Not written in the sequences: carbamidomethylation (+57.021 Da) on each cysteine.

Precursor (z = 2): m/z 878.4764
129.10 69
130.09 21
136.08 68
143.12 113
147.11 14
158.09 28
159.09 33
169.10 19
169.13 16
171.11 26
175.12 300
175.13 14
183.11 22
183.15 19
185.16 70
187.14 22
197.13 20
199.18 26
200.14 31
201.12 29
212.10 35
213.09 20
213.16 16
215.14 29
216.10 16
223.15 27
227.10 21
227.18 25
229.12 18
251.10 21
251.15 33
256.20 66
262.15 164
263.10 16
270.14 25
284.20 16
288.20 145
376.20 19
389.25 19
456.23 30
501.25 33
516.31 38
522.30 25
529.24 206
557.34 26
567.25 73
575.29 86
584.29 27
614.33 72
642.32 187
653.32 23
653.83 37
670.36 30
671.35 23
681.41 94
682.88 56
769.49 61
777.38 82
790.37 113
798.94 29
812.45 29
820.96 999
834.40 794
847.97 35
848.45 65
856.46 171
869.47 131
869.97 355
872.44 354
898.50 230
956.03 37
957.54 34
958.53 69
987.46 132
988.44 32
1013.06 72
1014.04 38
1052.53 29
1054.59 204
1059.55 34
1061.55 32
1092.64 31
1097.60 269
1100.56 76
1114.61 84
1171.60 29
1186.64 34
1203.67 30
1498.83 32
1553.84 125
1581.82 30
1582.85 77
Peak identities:
  175.12 y1
  288.20 y2
  389.25 y3
  557.34 y5
  769.49 y7
  1114.61 y10
  682.88 y12^2
  820.96 y14^2
  529.24 b4
  642.32 b5
  987.46 b8
  1581.82 b14
  158.09 y1-17
  1097.60 y10-17
  812.45 y14-17^2
  251.10 a2
  501.25 a4
  614.33 a5
  869.47 precursor-18^2
  869.97 precursor-17^2
  169.10 int. PA
  169.13 int. VP-28
  185.16 int. IV-28
  187.14 int. TL-28
  197.13 int. VP
  213.16 int. IV
  215.14 int. TL
  223.15 int. LH-28
  251.15 int. LH
  270.14 int. PAT
  136.08 Y immonium
Putative peptide: DYLHLPPEIVPATLR + a sodium ion in place of a proton (+21.982 Da) (site open) 90%
From protein: Small ribosomal subunit protein eS10 (RPS10, P46783)

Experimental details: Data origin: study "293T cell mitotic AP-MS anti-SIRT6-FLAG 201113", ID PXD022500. The biological material was derived from Homo sapiens. Proteolytic enzyme: trypsin. Mass spectrometer Q Exactive HF, fragmentation HCD.